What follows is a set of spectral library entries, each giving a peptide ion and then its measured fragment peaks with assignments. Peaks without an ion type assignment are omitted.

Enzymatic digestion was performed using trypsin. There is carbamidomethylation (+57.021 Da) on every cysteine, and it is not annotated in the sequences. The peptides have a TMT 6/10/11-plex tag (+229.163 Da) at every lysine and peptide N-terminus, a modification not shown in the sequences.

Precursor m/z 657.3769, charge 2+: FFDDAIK
• 120.081 → 11 immonium F,
• 230.170 → 100 intact tag,
• 231.059 → 6 internal DD,
• 349.240 → 22 a_1,
• 376.275 → 28 y_1,
• 377.238 → 11 b_1,
• 489.357 → 13 y_2,
• 524.308 → 9 b_2,
• 560.395 → 50 y_3,
• 639.333 → 60 b_3,
• 648.372 → 17 p-H2O^2+,
• 648.865 → 7 p-NH3^2+,
• 675.420 → 37 y_4,
• 754.361 → 84 b_4,
• 790.451 → 20 y_5,
• 825.391 → 21 b_5,
• 826.400 → 22 b_5 isotope,
• 910.486 → 15 a_6,
• 937.514 → 54 y_6,
• 938.489 → 43 b_6
Confidence in the match: very high, 99%

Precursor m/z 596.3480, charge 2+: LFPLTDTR
• 112.087 → 9 immonium R-NH3,
• 120.079 → 19 immonium F,
• 157.107 → 10 y_1-H2O,
• 158.091 → 52 y_1-NH3,
• 175.118 → 100 y_1,
• 183.149 → 15 internal PL-CO,
• 189.087 → 10 internal TD-CO,
• 199.072 → 4 internal TD-H2O,
• 211.145 → 10 internal PL,
• 217.080 → 4 internal TD,
• 230.170 → 56 intact tag,
• 259.140 → 12 y_2-NH3,
• 276.166 → 100 y_2,
• 315.258 → 18 a_1,
• 343.252 → 31 b_1,
• 391.191 → 4 y_3,
• 427.217 → 5 internal PLTD,
• 462.329 → 11 a_2,
• 475.210 → 5 y_4-NH3,
• 490.320 → 52 b_2,
• 587.345 → 8 p-H2O^2+,
• 587.375 → 4 b_3,
• 672.465 → 8 a_4,
• 685.352 → 5 y_6-NH3,
• 700.458 → 18 b_4,
• 702.375 → 38 y_6,
• 773.510 → 3 a_5,
• 801.503 → 5 b_5,
• 832.420 → 7 y_7-NH3,
• 849.444 → 30 y_7,
• 898.521 → 4 b_6-H2O,
• 916.532 → 81 b_6,
• 1017.583 → 6 b_7
Confidence in the match: very high, 99%

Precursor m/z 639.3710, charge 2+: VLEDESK
• 230.169 → 100 intact tag,
• 301.241 → 10 a_1,
• 329.238 → 27 b_1,
• 376.271 → 11 y_1,
• 442.322 → 18 b_2,
• 463.308 → 28 y_2,
• 571.368 → 8 b_3,
• 592.348 → 22 y_3,
• 686.393 → 26 b_4,
• 707.375 → 30 y_4,
• 787.443 → 7 a_5,
• 815.432 → 15 b_5,
• 836.416 → 32 y_5,
• 902.473 → 4 b_6,
• 949.500 → 44 y_6
Confidence in the match: very high, 99%

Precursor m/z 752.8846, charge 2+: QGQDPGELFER
• 120.080 → 26 immonium F,
• 155.081 → 10 internal PG,
• 158.092 → 14 y_1-NH3,
• 175.118 → 100 y_1,
• 186.087 → 3 internal GQ,
• 230.170 → 35 intact tag,
• 284.121 → 5 internal PGE,
• 330.230 → 4 a_1,
• 358.230 → 7 b_1,
• 451.230 → 3 y_3,
• 543.306 → 6 b_3,
• 564.313 → 7 y_4,
• 658.332 → 80 b_4,
• 732.372 → 3 y_6-H2O,
• 743.883 → 5 p-H2O^2+,
• 744.372 → 14 p-NH3^2+,
• 812.410 → 4 b_6,
• 847.427 → 72 y_7,
• 913.458 → 4 a_7,
• 941.449 → 11 b_7,
• 962.453 → 3 y_8,
• 1054.528 → 8 b_8,
• 1147.537 → 6 y_10,
• 1330.648 → 3 b_10
Confidence in the match: very high, 99%

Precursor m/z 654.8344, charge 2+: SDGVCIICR
• 133.042 → 48 immonium C(cam),
• 158.090 → 26 y_1-NH3,
• 175.119 → 100 y_1,
• 230.170 → 11 intact tag,
• 318.122 → 33 y_2-NH3,
• 431.208 → 12 y_3-NH3,
• 432.156 → 6 internal DGVC,
• 432.230 → 20 b_2,
• 489.250 → 21 b_3,
• 560.323 → 28 a_4,
• 588.318 → 31 b_4,
• 645.827 → 18 p-H2O^2+,
• 721.342 → 6 y_5,
• 748.346 → 37 b_5,
• 820.423 → 7 y_6,
• 861.431 → 46 b_6,
• 877.437 → 30 y_7,
• 946.519 → 7 a_7,
• 974.513 → 24 b_7
Confidence in the match: very high, 99%

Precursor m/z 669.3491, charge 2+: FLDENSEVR
• 120.079 → 5 immonium F,
• 157.106 → 5 y_1-H2O,
• 158.092 → 17 y_1-NH3,
• 175.118 → 100 y_1,
• 230.169 → 81 intact tag,
• 245.075 → 12 internal DE,
• 257.162 → 21 y_2-NH3,
• 274.189 → 50 y_2,
• 349.240 → 4 a_1,
• 377.239 → 10 b_1,
• 490.256 → 5 y_4,
• 490.322 → 14 b_2,
• 604.304 → 11 y_5,
• 605.346 → 13 b_3,
• 660.335 → 11 p-H2O^2+,
• 715.332 → 5 y_6-H2O,
• 733.344 → 24 y_6,
• 734.388 → 18 b_4,
• 848.372 → 12 y_7,
• 848.433 → 11 b_5,
• 917.463 → 5 b_6-H2O,
• 935.464 → 5 b_6,
• 961.455 → 18 y_8,
• 1036.512 → 8 a_7,
• 1047.483 → 6 b_7-NH3,
• 1064.508 → 20 b_7,
• 1163.583 → 9 b_8
Confidence in the match: very high, 99%